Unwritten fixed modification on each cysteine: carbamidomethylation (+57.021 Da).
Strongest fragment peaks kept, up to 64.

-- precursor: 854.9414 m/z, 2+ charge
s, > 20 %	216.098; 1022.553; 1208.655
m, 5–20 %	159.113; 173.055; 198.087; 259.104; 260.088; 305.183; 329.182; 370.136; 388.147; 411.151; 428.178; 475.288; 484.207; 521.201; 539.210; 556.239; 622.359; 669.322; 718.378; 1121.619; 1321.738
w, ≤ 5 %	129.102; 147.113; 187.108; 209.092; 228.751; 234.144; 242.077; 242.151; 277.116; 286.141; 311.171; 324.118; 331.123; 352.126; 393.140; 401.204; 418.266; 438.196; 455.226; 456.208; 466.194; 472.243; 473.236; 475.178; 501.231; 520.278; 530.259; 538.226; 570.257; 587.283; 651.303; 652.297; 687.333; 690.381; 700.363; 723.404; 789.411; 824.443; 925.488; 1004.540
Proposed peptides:
* GDSQLSVPTTTFGIASK (confidence 99%)
Elemental formula: C74H121N19O27 | Calculated mass: 1707.8679 Da | Precursor mass error: +0.2 ppm | Bonds covered: 14 of 16 | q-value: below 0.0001 | Protein match: Aspartic protease 6 (asp-6, O01530) | Protein positions: 151-167 | Species: Caenorhabditis elegans | Neutral mass: 1707.868 Da | Order taken from the database: G1-D2, P8-T9
What each peak is: {"y1 +K": 147.113, "y2 +S": 234.144, "y3 +A": 305.183, "y4 +I": 418.266, "y5 +G": 475.288, "y6 +F": 622.359, "y7 +T": 723.404, "y8 +T": 824.443, "y10 +PT": 1022.553, "y11 +V": 1121.619, "y12 +S": 1208.655, "y13 +L": 1321.738, "b2 +GD": 173.055, "b3 +S": 260.088, "b4 +Q": 388.147, "b5 +L": 501.231, "b7 +SV": 687.333, "y1-H2O": 129.102, "y10-H2O": 1004.540, "b3-H2O": 242.077, "b4-H2O": 370.136, "b5-NH3": 484.207, "b6-H2O": 570.257, "b7-H2O": 669.322, "a5": 473.236, "internal SV-CO": 159.113, "internal SV": 187.108, "internal SQ-H2O": 198.087, "internal SQ": 216.098, "internal QL": 242.151, "internal SQL-H2O": 311.171, "internal SQL": 329.182, "internal DSQ": 331.123, "internal PTTT": 401.204}

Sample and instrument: Sample organism: Caenorhabditis elegans. The sample was digested using trypsin. Spectra were acquired by HCD fragmentation; the instrument was Q Exactive HF.